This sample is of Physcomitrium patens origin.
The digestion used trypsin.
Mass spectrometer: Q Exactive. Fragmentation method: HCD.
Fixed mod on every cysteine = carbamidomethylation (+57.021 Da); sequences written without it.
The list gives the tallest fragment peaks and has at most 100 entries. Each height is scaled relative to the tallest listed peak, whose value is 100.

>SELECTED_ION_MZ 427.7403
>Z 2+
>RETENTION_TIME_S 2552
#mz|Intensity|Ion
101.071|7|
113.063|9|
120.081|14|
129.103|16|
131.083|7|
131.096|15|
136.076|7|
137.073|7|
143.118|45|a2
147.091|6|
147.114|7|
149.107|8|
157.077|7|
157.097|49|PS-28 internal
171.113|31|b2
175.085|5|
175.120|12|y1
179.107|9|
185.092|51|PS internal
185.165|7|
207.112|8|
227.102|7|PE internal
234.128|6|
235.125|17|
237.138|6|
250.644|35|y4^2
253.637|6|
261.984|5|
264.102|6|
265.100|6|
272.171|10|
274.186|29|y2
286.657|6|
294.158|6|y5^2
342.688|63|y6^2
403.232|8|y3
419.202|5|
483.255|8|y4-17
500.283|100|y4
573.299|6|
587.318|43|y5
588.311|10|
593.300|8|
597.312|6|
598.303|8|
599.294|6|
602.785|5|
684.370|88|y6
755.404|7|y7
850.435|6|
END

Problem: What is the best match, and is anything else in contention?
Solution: VAPSPEVR (confidence 0.99)